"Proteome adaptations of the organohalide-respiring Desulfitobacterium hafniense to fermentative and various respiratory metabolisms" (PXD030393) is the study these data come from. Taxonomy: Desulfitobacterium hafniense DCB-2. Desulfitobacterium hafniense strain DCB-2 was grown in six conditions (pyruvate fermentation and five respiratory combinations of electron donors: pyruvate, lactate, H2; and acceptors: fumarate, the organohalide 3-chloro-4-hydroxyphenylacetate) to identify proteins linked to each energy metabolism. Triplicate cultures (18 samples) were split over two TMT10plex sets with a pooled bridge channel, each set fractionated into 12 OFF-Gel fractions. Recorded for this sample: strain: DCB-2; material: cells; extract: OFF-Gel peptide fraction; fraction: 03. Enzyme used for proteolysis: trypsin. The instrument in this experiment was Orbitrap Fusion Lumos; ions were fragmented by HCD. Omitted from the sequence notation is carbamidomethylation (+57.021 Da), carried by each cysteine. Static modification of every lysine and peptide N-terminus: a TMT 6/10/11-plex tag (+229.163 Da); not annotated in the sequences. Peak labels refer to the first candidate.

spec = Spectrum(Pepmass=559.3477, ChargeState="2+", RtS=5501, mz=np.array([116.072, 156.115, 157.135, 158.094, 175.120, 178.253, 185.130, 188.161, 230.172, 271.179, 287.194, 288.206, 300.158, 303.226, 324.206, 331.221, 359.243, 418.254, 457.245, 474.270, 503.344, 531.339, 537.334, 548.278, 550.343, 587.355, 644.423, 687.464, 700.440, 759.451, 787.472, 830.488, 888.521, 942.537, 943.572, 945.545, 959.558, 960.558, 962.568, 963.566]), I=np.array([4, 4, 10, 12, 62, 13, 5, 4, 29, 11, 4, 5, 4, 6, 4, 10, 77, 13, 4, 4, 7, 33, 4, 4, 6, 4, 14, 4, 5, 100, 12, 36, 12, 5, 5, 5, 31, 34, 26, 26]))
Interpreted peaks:
157.135	AI-CO internal
158.094	y1-NH3
175.120	y1
185.130	AI internal
230.172	whole tag
271.179	y2-NH3
288.206	y2
300.158	LDA internal
303.226	a1
331.221	b1
359.243	y3
418.254	b2
457.245	y4-NH3
474.270	y4
503.344	a3
531.339	b3
550.343	parent-H2O++
587.355	y5
644.423	b4
700.440	y6
759.451	b5
787.472	y7
830.488	b6
943.572	b7
Sequence: TSLLDAIR 0.99
PTMs: only the fixed ones
Formula: C46[13C]4H89N12[15N]O15
Calculated mass: 1116.6706 Da
Error: +9.2 ppm
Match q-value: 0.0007
Organism: Desulfitobacterium hafniense
Observed mass: 1116.681 Da